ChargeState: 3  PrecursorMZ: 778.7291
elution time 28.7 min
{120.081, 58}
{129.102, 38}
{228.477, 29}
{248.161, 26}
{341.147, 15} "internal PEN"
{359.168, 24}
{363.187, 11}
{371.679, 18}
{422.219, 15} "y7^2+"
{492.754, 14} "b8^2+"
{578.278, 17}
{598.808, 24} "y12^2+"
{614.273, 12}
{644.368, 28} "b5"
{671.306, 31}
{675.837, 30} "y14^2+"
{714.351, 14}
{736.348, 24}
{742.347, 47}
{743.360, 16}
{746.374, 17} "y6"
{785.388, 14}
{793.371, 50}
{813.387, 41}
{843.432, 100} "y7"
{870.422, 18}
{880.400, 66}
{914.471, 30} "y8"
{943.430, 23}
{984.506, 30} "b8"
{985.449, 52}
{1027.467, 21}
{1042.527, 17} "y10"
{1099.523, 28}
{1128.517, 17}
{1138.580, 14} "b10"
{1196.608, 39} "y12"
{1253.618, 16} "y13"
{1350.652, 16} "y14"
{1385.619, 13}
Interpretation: KHHLQPENPGPGGAAPSLEQNR
Match confidence: probable
Alternative assignments: none
Error: +1.3 ppm; Measured neutral mass: 2333.165 Da; Order taken from the database: K1-Q5, P6-N8, P11-G12, G13-A14, S17-R22
Likely interfering peptide: DSRPSQAAGDNQGDEAKEQTFSGGTSQDTK, 4+, precursor 778.85. Ions: 248.161 is y2, 359.168 is b3, 363.187 is y3, 578.278 is y5, 671.306 is b6, 736.348 is y7, 742.347 is b7, 793.371 is y8, 813.387 is b8, 880.400 is y9, 1027.467 is y10, 1128.517 is y11, 1385.619 is y13

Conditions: Taxonomy: Homo sapiens. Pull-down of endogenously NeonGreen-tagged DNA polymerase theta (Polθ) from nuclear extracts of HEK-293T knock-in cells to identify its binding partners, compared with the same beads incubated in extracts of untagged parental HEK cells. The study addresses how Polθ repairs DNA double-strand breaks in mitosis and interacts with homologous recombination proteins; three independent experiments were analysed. Experimental condition: strain: HEK-293T; material: nuclear extract; extract: mNeonGreen-Trap immunoprecipitation. Digested with trypsin. Fragment spectra were generated by HCD and measured on Orbitrap Exploris 480.